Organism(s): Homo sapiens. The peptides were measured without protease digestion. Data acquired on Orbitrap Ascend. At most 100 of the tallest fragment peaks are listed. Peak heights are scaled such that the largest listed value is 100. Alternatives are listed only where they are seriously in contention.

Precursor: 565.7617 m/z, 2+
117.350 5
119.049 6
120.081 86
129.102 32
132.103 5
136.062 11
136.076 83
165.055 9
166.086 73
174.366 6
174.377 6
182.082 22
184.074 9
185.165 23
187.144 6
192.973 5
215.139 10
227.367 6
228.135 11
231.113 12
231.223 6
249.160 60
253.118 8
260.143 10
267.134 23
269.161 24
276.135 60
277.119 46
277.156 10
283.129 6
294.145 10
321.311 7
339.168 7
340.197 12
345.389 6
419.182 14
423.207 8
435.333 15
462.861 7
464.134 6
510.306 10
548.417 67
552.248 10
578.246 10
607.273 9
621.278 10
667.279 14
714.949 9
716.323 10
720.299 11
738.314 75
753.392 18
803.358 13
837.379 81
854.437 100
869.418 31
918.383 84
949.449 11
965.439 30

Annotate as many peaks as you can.
  120.081 imm. F
  136.076 imm. Y
  837.379 b7+
  738.314 b6+
  166.086 y1+
  276.135 y2-H2O+
  277.119 y2-NH3+
  965.439 b8+
  667.279 b5+
  720.299 b6-H2O+
  260.143 b2+
  552.248 b4+
  294.145 y2+
  423.207 b3+

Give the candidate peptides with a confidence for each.
MKYEDAVQF
Match probability: 99%

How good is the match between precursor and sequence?
Using the theoretical m/z of 565.7630, one obtains an error of -2.3 ppm.